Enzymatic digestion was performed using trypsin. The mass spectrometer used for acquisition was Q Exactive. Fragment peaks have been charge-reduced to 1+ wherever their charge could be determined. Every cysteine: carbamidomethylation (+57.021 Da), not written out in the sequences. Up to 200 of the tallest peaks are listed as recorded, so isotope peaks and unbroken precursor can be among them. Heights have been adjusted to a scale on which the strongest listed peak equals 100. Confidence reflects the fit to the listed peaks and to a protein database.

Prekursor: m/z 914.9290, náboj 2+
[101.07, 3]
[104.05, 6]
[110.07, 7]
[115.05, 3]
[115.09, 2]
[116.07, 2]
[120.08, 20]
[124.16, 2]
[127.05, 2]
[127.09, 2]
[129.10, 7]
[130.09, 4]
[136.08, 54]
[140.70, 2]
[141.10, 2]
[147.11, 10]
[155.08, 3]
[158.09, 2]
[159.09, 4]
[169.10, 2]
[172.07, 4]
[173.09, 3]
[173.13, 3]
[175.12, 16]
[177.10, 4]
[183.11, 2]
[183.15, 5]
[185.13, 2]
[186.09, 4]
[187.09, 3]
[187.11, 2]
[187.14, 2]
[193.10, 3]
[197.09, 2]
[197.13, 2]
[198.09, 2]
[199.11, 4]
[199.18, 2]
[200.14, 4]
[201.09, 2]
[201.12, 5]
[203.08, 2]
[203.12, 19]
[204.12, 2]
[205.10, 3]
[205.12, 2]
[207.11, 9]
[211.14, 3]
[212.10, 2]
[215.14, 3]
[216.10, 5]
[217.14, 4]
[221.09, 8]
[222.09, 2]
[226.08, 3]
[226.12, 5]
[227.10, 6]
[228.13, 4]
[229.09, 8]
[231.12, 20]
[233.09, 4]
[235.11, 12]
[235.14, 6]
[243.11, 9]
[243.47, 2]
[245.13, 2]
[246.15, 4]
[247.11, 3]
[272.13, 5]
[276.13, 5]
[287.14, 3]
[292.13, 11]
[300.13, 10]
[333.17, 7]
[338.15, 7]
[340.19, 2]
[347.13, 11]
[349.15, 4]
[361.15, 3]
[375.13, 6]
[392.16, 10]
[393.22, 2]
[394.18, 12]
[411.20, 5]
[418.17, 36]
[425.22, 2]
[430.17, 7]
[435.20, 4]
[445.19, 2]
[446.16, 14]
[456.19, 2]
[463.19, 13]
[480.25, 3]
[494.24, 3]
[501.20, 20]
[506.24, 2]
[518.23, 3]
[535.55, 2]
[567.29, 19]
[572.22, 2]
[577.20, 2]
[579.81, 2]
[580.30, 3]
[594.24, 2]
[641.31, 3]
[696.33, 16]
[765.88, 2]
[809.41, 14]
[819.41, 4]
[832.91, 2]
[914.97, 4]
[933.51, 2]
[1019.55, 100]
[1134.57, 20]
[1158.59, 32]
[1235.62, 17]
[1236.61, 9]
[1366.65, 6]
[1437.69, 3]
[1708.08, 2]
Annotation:
| m/z | ion |
|---|---|
| 175.12 | y1 +R |
| 246.15 | y2 +A |
| 393.22 | y3 +F |
| 480.25 | y4 +S |
| 567.29 | y5 +S |
| 696.33 | y6 +E |
| 809.41 | y7 +L |
| 1019.55 | y9 +PI |
| 1134.57 | y10 +D |
| 1235.62 | y11 +T |
| 1366.65 | y12 +M |
| 1437.69 | y13 +A |
| 221.09 | b2 +YG |
| 392.16 | b4 +GN |
| 463.19 | b5 +A |
| 594.24 | b6 +M |
| 158.09 | y1-17 |
| 203.08 | b2-18 |
| 375.13 | b4-17 |
| 446.16 | b5-17 |
| 577.20 | b6-17 |
| 193.10 | a2 |
| 435.20 | a5 |
| 115.05 | int. GG |
| 172.07 | int. GN |
| 183.15 | int. PI-28 |
| 186.09 | int. NA |
| 207.11 | int. SF-28 |
| 211.14 | int. PI |
| 229.09 | int. GGN |
| 233.09 | int. MT |
| 235.11 | int. SF |
| 243.11 | int. GNA |
| 300.13 | int. GGNA |
| 418.17 | int. NAMT |
| 104.05 | imm(M) |
| 120.08 | imm(F) |
| 136.08 | imm(Y) |
| 222.09 | b2+i |
Sequences that fit:
  YGGNAMTDPILESSFAR (prob. 99%)
Elemental formula: C79H121N21O27S
Calculated monoisotopic mass: 1827.8461 Da
Error: -1.5 ppm
Intensity explained: 56%
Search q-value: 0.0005
Stretches of unproven order: Y1-G2, G3-N4, P9-I10